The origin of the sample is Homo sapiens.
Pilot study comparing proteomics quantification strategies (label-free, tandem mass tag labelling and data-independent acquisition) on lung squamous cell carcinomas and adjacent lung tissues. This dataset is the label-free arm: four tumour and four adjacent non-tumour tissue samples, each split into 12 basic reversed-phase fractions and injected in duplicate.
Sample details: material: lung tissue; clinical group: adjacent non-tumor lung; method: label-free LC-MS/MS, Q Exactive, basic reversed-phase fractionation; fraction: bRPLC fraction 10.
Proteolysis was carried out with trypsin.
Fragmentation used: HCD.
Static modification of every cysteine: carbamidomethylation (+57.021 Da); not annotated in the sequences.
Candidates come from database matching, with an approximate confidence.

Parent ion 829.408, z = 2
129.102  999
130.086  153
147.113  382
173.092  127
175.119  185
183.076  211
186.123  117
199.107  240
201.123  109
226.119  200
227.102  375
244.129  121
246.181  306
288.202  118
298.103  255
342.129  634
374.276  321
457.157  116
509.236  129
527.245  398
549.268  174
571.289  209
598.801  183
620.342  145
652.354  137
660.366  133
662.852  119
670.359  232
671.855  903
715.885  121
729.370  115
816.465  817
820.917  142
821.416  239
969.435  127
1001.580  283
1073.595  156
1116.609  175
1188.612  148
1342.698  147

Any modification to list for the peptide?
The answer is no.

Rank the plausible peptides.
{"EADPEDGKPVMDKVK": "confident, 99%"}

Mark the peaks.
{"129.102": "y1-H2O", "130.086": "y1-NH3", "147.113": "y1", "173.092": "a2", "183.076": "b2-H2O", "186.123": "int GK", "199.107": "int PE-CO", "227.102": "int PE", "244.129": "int DK", "246.181": "y2", "298.103": "b3-H2O", "342.129": "int DPE", "374.276": "y3", "457.157": "int DPED", "527.245": "int PEDGK", "571.289": "int PVMDK", "620.342": "y5", "662.852": "y12-H2O 2+", "670.359": "int PVMDKV", "671.855": "y12 2+", "729.370": "y13 2+", "816.465": "y7", "1001.580": "y9", "1116.609": "y10", "1342.698": "y12"}

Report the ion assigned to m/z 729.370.
The peak at m/z 729.370 is y13 2+: the last 13 residues (DPEDGKPVMDKVK), charge 2+.

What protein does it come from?
Calpastatin (CAST, P20810), residues 445 to 459.